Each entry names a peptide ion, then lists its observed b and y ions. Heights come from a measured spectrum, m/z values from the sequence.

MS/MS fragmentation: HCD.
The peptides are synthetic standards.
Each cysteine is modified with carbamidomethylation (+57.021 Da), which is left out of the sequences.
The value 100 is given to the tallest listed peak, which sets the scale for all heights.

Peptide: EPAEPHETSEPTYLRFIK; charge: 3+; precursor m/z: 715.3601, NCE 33
147.113 / 35.0 [y(1)]
227.103 / 4.0 [b(2)]
260.197 / 8.0 [y(2)]
298.140 / 9.0 [b(3)]
407.265 / 2.0 [y(3)]
420.261 / 8.0 [y(6)++]
427.182 / 3.0 [b(4)]
519.311 / 84.0 [y(8)++]
563.366 / 14.0 [y(4)]
653.283 / 7.0 [b(12)++]
676.450 / 29.0 [y(5)]
677.872 / 8.0 [y(11)++]
742.393 / 12.0 [y(12)++]
810.923 / 24.0 [y(13)++]
839.514 / 57.0 [y(6)]
859.449 / 65.0 [y(14)++]
940.561 / 46.0 [y(7)]
959.489 / 12.0 [y(16)++]
1037.614 / 100.0 [y(8)]
1166.657 / 3.0 [y(9)]
1253.689 / 9.0 [y(10)]
1354.737 / 8.0 [y(11)]
1483.779 / 7.0 [y(12)]

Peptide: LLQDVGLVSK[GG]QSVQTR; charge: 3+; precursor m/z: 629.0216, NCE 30
175.119 / 25.0 [y(1)]
227.175 / 52.0 [b(2)]
276.167 / 20.0 [y(2)]
355.234 / 11.0 [b(3)]
404.225 / 37.0 [y(3)]
470.261 / 9.0 [b(4)]
480.765 / 13.0 [y(7)++]
503.294 / 28.0 [y(4)]
524.281 / 45.0 [y(8)++]
569.329 / 7.0 [b(5)]
573.815 / 31.0 [y(9)++]
590.326 / 83.0 [y(5)]
626.351 / 11.0 [b(6)]
630.357 / 18.0 [y(10)++]
658.868 / 40.0 [y(11)++]
708.402 / 27.0 [y(12)++]
718.384 / 61.0 [y(6)]
765.915 / 48.0 [y(13)++]
829.945 / 65.0 [y(14)++]
886.487 / 18.0 [y(15)++]
960.522 / 24.0 [y(7)]
1047.554 / 100.0 [y(8)]
1146.623 / 33.0 [y(9)]
1316.728 / 15.0 [y(11)]

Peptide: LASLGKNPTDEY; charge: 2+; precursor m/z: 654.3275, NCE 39
182.081 / 58.0 [y(1)]
185.128 / 100.0 [b(2)]
272.160 / 40.0 [b(3)]
311.124 / 3.0 [y(2)]
426.151 / 2.0 [y(3)]
442.266 / 1.0 [b(5)]
527.198 / 2.0 [y(4)]
570.361 / 1.0 [b(6)]
624.251 / 22.0 [y(5)]
684.404 / 5.0 [b(7)]
738.294 / 3.0 [y(6)]
866.389 / 1.0 [y(7)]
923.411 / 4.0 [y(8)]

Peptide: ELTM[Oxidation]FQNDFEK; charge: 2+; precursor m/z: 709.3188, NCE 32
147.113 / 31.0 [y(1)]
243.134 / 21.0 [b(2)]
276.155 / 17.0 [y(2)]
344.182 / 7.0 [b(3)]
423.224 / 29.0 [y(3)]
464.214 / 2.0 [y(7)++]
491.217 / 2.0 [b(4)]
537.732 / 8.0 [y(8)++]
538.251 / 23.0 [y(4)]
588.255 / 13.0 [y(9)++]
638.285 / 2.0 [b(5)]
644.798 / 1.0 [y(10)++]
652.294 / 53.0 [y(5)]
780.352 / 38.0 [y(6)]
927.421 / 100.0 [y(7)]
1074.456 / 21.0 [y(8)]
1175.504 / 19.0 [y(9)]

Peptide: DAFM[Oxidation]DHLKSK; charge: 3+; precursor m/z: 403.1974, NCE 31
147.113 / 29.0 [y(1)]
187.071 / 50.0 [b(2)]
234.145 / 76.3 [y(2)]
306.695 / 23.7 [y(5)++]
362.240 / 36.8 [y(3)]
364.208 / 21.1 [y(6)++]
437.726 / 79.0 [y(7)++]
475.324 / 36.8 [y(4)]
511.260 / 100.0 [y(8)++]
546.779 / 10.5 [y(9)++]
612.383 / 39.5 [y(5)]
727.410 / 50.0 [y(6)]
874.445 / 10.5 [y(7)]

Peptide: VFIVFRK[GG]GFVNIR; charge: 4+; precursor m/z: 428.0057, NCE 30
175.119 / 6.0 [y(1)]
247.144 / 7.0 [b(2)]
288.203 / 4.0 [y(2)]
402.246 / 14.0 [y(3)]
501.314 / 6.0 [y(4)]
552.325 / 5.0 [y(8)++]
625.859 / 54.0 [y(9)++]
648.383 / 3.0 [y(5)]
675.394 / 100.0 [y(10)++]
705.404 / 2.0 [y(6)]
731.936 / 13.0 [y(11)++]
947.542 / 2.0 [y(7)]